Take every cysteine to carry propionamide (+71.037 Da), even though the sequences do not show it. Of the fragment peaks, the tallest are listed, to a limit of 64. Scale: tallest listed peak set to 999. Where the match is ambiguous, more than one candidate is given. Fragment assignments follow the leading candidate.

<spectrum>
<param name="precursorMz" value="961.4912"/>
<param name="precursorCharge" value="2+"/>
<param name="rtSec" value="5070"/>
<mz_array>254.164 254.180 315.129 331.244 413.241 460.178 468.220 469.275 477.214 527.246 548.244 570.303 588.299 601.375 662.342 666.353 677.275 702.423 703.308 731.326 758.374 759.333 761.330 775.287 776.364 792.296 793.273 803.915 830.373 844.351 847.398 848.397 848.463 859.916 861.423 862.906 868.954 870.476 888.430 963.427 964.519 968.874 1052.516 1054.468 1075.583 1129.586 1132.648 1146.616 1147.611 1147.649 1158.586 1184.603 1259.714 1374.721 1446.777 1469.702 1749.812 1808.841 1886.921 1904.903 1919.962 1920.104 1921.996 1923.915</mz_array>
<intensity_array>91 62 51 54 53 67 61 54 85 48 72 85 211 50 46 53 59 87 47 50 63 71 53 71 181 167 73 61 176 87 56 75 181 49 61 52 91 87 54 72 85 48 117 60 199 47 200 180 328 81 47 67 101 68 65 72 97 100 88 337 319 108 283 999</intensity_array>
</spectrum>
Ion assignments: 848.463 y7 | 1075.583 y9 | 1146.616 y10 | 1259.714 y11 | 1374.721 y12 | 868.954 y15^2 | 477.214 b4 | 548.244 b5 | 776.364 b7 | 847.398 b8 | 1129.586 y10-17 | 460.178 b4-17 | 759.333 b7-17 | 830.373 b8-17 | 315.129 internal-QAD
Ranking:
* ANYQADLANITCEIAIK 0.90
Precursor mass error: +3.3 ppm
Explained intensity: 22%
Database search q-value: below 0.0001
Protein match: Kinesin-like protein KIF21A (KIF21A, Q7Z4S6)
Location: 641-657
Protein's organism: Homo sapiens
Observed mass: 1920.968 Da
Order taken from the database: A1-N2, Y3-Q4, N9-I10, T11-K17

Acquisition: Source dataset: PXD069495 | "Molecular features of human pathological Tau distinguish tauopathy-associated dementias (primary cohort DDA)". The sample was taken from Homo sapiens. Experimental condition: material: cerebral cortex; clinical group: Alzheimer disease; extract: sarkosyl-insoluble fraction. enzyme=trypsin. Measured on timsTOF Pro.